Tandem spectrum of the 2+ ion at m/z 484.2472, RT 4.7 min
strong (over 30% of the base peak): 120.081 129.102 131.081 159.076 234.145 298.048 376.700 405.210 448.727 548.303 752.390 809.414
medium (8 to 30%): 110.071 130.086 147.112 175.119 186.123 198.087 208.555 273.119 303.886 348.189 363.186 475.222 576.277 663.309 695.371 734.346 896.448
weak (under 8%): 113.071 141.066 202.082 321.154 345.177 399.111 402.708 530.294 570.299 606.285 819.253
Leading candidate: ASGGFGKESK [near certain]
Modified residues: none
Calculated monoisotopic mass: 966.4771 Da
Bonds covered: 8 of 9
Order not shown by the fragments: G6-K7
Identified fragments:
120.081 → Imm-F
129.102 → y1-H2O
130.086 → y1-NH3
131.081 → a2
141.066 → b2-H2O
147.112 → y1
159.076 → b2
186.123 → int(GK)
198.087 → b3-H2O
202.082 → int(SGG)
234.145 → y2
273.119 → b4
345.177 → y3-H2O
348.189 → y6^2+
363.186 → y3
376.700 → y7^2+
405.210 → y8^2+
448.727 → y9^2+
530.294 → y5-H2O
548.303 → y5
695.371 → y6
734.346 → b8
752.390 → y7
809.414 → y8
896.448 → y9

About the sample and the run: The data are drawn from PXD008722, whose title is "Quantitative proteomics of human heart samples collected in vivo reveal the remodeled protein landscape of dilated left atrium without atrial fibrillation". Derived from Homo sapiens. Sample conditions: material: right atrium biopsy; clinical group: mitral valve regurgitation; fraction: 7. Peptides were produced with trypsin as the protease. Measured on Q Exactive (HCD).